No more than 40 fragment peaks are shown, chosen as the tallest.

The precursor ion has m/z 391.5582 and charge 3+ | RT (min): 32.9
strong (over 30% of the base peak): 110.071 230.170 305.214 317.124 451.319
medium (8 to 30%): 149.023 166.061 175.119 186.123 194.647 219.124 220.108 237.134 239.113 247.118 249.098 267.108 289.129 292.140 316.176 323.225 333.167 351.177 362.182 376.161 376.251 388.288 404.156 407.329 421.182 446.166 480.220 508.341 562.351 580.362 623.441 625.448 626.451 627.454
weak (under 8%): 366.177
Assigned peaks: 451.319 y_1 +K[TMTpro], 580.362 y_2 +E, 351.177 b_3 +NVH, 480.220 b_4 +E, 562.351 y_2-H2O, 333.167 b_3-H2O, 186.123 a_2, 366.177 internal-VHE, 110.071 Imm-H, 305.214 tag ion
Possible sequences:
#1 NVHELEK[TMTpro]	highly likely, 95%
PTMs: a TMTpro tag on K7; Chemical formula: C45[13C]7H86N12[15N]2O16; Theoretical neutral mass: 1171.6522 Da; Mass error: +0.5 ppm; Intensity explained: 45%; Cleavages seen: 4 of 6; Measured neutral mass: 1171.653 Da; Order not fixed by the main ion series: N1-H3

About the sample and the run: The sample derives from Mus musculus. Conditions of this sample: material: chondrocytes; extract: total protein (unenriched); fraction: 10. Digestion protease: trypsin. The experiment used Orbitrap Fusion Lumos as its mass spectrometer.